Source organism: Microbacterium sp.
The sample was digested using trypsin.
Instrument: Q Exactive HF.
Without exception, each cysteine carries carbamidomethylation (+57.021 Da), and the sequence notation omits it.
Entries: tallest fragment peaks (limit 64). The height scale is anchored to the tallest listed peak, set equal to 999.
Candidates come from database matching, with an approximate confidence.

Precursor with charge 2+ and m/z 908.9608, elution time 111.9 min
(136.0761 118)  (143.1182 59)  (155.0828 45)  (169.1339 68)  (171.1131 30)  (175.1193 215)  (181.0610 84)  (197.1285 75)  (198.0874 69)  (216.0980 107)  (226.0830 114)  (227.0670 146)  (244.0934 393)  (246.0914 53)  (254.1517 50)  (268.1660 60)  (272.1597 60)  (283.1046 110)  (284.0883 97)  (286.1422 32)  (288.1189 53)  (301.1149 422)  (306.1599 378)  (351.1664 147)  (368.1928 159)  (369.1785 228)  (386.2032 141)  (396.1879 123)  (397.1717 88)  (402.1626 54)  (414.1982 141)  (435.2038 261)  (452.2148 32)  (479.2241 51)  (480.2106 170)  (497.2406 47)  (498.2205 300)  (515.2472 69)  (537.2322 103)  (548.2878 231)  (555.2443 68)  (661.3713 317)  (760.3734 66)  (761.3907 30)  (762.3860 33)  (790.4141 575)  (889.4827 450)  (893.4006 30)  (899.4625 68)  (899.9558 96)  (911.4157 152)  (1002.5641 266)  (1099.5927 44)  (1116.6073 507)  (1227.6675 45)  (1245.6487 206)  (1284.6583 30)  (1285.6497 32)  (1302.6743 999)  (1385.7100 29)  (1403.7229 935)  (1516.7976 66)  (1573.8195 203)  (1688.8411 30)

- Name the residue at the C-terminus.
  Arginine [R].

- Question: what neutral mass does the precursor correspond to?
  1815.907 Da, obtained as 2 × (m/z − 1.00728).

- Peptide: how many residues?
  The peptide is 16 residues long.

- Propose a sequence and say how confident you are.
  QDGLTGENLVELLEMR
Assignment confidence: 99%

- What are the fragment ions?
  143.12 is internal GL-CO, 171.11 is internal GL, 175.12 is y1, 216.10 is a2, 226.08 is b2-H2O, 227.07 is b2-NH3, 244.09 is b2, 254.15 is internal GLT-H2O, 272.16 is internal GLT, 283.10 is b3-H2O, 284.09 is b3-NH3, 286.14 is internal DGL, 288.12 is internal TGE, 301.11 is b3, 306.16 is y2, 386.20 is a4, 396.19 is b4-H2O, 397.17 is b4-NH3, 402.16 is internal TGEN, 414.20 is b4, 435.20 is y3, 497.24 is b5-H2O, 498.22 is b5-NH3, 515.25 is b5, 548.29 is y4, 555.24 is b6-NH3, 661.37 is y5, 790.41 is y6, 889.48 is y7, 899.96 is parent-H2O²⁺, 911.42 is b9-NH3, 1002.56 is y8, 1099.59 is y9-NH3, 1116.61 is y9, 1245.65 is y10, 1284.66 is y11-H2O, 1285.65 is y11-NH3, 1302.67 is y11, 1385.71 is y12-H2O, 1403.72 is y12, 1516.80 is y13, 1573.82 is y14, 1688.84 is y15

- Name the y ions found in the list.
  y1, y2, y3, y4, y5, y6, y7, y8, y9, y10, y11, y12, y13, y14 and y15.

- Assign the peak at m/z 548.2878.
  At m/z 548.2878 the ion is y4, which denotes the last 4 residues (LEMR), charge 1+.

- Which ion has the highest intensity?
  m/z 1302.6743: y11, the last 11 residues (GENLVELLEMR), charge 1+.